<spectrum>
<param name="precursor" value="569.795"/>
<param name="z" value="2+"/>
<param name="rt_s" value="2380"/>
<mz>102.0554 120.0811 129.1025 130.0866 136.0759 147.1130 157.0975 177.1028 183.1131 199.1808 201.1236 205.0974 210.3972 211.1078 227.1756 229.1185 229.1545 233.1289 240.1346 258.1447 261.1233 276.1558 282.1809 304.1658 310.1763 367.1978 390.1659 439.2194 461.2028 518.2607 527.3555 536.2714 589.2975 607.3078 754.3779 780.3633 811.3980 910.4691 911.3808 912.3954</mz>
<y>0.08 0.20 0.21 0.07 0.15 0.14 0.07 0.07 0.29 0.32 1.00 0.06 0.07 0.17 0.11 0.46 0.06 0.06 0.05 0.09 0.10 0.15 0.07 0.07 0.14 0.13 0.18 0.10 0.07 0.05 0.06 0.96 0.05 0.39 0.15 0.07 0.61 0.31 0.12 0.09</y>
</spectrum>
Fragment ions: a2 = 201.1236 | y4 = 536.2714 | y7 = 811.3980 | b2 = 229.1185 | y5 = 607.3078 | y8 = 910.4691 | y1-18 = 129.1025 | immonium F = 120.0811 | internal PYE = 390.1659 | b2-18 = 211.1078 | y2 = 276.1558 | immonium Y = 136.0759 | y6 = 754.3779 | y1 = 147.1130 | b3-18 = 310.1763 | b4-18 = 367.1978 | y3 = 439.2194 | internal PY = 261.1233 | y2-18 = 258.1447 | a1 = 102.0554 | internal GF-28 = 177.1028 | y1-17 = 130.0866 | internal VG = 157.0975 | internal APYE = 461.2028 | internal VGF = 304.1658 | internal PY-28 = 233.1289 | internal GF = 205.0974 | y5-18 = 589.2975 | y4-18 = 518.2607
Potential peptides:
  EVVGFAPYEK: secure, 99%
Molecular formula: C54H79N11O16
Calculated mass: 1137.5706 Da
Backbone bonds with an ion: 8 of 9
Source protein: 60S ribosomal protein L36 (LOC116291596, A0A6P8HDY7)
Residues: 46-55

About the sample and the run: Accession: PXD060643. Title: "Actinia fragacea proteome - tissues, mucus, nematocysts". Source organism: Actinia fragacea. Sample details: extract: SDT buffer protein extract, trypsin digest. Digestion protease: trypsin. Fragmentation by HCD; spectra measured on Q Exactive HF.